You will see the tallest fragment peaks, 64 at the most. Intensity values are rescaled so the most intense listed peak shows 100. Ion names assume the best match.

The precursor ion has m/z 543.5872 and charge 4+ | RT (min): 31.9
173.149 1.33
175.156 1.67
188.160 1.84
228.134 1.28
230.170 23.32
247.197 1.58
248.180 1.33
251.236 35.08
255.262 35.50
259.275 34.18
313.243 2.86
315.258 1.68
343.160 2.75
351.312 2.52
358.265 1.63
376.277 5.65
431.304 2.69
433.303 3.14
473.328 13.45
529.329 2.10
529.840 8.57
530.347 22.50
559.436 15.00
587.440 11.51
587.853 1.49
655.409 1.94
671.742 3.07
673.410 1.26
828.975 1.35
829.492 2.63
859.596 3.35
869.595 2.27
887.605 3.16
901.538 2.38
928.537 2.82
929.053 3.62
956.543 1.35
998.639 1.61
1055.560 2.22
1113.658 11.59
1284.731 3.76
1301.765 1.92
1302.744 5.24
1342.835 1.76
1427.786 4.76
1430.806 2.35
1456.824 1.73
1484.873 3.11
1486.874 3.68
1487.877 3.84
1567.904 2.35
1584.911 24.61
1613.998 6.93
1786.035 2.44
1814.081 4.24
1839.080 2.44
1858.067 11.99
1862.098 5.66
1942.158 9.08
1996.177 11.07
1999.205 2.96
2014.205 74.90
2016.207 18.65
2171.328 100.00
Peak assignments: prec at 2171.33, cleaved tag at 230.17, y3 at 530.35, b6 at 1113.66, y6^2 at 529.84, y1 at 376.28, y8 at 1302.74, y11 at 1814.08, b8 at 1284.73, y4 at 887.61, y2 at 433.30, b4 at 869.60, b1 at 358.27, b5 at 998.64
Interpretation: [+229.1629]-KPGK[+229.1629]EDGNK[+229.1629]PGK[+229.1629] (0.55); alternatively K[+229.1629]PGK[+229.1629]EDGNK[+229.1629]PGK[+229.1629] (0.35)
The site of the modification is ambiguous.
Protein match: Immunoglobulin G-binding protein A (spa, P38507) | Organism: Staphylococcus aureus | Neutral mass: 2170.320 Da

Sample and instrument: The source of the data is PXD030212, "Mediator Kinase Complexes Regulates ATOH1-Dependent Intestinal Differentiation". This one is from Mus musculus. Recorded for this sample: material: small intestinal organoids. The sample was digested using trypsin. Mass spectrometer: Orbitrap Exploris 480.